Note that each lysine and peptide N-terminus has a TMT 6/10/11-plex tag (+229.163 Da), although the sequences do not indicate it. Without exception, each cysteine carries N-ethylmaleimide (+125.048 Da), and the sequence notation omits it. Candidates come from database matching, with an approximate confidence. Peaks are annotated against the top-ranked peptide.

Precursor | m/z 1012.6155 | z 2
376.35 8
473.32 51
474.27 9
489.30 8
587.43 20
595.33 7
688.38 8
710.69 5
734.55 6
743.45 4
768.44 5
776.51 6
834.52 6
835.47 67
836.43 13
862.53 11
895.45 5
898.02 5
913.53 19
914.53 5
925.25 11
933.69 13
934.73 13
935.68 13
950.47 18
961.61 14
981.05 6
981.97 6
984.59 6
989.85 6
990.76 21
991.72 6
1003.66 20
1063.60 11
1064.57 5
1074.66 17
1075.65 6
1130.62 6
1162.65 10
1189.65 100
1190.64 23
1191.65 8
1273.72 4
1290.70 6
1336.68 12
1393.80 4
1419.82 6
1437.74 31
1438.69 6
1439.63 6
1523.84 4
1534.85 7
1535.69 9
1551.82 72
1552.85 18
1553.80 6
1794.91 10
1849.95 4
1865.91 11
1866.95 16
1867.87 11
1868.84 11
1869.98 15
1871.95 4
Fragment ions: 376.35 = y1; 473.32 = y2; 474.27 = y2 isotope; 587.43 = b1 or y3; 595.33 = b6^2+; 688.38 = y4; 734.55 = b2; 776.51 = b9^2+; 834.52 = a3; 835.47 = y5; 836.43 = y5 isotope; 862.53 = b3; 933.69 = a4; 950.47 = y6; 961.61 = b4; 1003.66 = parent-H2O^2+; 1063.60 = y7; 1064.57 = y7 isotope; 1074.66 = b5; 1075.65 = b5 isotope; 1162.65 = y8; 1189.65 = b6; 1190.64 = b6 isotope; 1273.72 = y9-NH3; 1290.70 = y9; 1336.68 = b7; 1437.74 = y10; 1438.69 = y10 isotope; 1523.84 = a9; 1534.85 = b9-NH3; 1551.82 = b9; 1552.85 = b9 isotope
Assignment: KFQVLDFTNPK, probability 99%
PTMs: only the fixed ones
Calculated mass: 2023.2075 Da
Precursor error: +4.4 ppm
Bond coverage: 9 of 10
Protein match: Large ribosomal subunit protein uL1m (Mrpl1, Q99N96)
Protein positions: 113-123
Residues the ladder does not order: T8-N9

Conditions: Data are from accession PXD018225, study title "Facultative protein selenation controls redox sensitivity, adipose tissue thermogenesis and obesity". The sample under study is from Mus musculus. Digestion was done with trypsin. Fragmentation by CID; spectra measured on LTQ Orbitrap Velos. Fragment masses are of low resolution, good to about 0.5 m/z.